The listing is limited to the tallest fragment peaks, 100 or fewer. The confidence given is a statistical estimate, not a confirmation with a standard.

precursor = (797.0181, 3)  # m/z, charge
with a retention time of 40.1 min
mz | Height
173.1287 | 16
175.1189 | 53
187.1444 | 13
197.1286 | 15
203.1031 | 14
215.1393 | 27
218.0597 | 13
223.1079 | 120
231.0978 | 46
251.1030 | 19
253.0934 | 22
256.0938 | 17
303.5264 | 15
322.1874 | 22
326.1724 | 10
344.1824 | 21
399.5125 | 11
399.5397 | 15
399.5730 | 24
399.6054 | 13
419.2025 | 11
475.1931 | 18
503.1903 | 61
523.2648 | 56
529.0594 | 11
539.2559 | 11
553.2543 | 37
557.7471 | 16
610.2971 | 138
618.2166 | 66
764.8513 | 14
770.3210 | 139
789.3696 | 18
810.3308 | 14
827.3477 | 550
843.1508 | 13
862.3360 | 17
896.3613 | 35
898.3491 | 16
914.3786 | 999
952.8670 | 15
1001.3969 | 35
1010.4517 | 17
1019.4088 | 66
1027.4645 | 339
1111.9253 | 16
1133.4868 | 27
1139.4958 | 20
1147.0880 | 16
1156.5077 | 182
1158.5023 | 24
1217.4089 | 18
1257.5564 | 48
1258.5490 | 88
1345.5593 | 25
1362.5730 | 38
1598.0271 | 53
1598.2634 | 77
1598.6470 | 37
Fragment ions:
y8	914.38
y7	827.35
y9	1027.46
y10	1156.51
y6	770.32
y5	610.30
a2	223.11
b5	618.22
b9	1019.41
b4	503.19
y4	523.26
y1	175.12
y11	1257.56
int TE	231.10
b12	1362.57
b9-H2O	1001.40
y8-H2O	896.36
int TL	215.14
b12-NH3	1345.56
int DH	253.09
y2	322.19
int LTE	344.18
b2	251.10
a4	475.19
b10-H2O++	557.75
int TL-H2O	197.13
int TE-CO	203.10
y14++	764.85
int TL-CO	187.14
int GC(+57.02)	218.06
y3-NH3	419.20
int LTE-H2O	326.17
Proposed sequence: SYDHDKDGTLTELSGC(+57.02)SSNFR (0.99)
PTMs: carbamidomethylation on C16; Calculated monoisotopic mass: 2388.0288 Da; Mass error: +1.5 ppm; Backbone bonds with an ion: 15 of 20; Species: Schistosoma mansoni; Residues the ladder does not order: S1-Y2, D3-H4, K6-D7, G8-T9, S18-N19

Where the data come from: The sample material stems from Schistosoma mansoni. Recorded for this sample: material: esophageal fragment; time: adult, 45 days after mouse infection. Proteolysis: trypsin.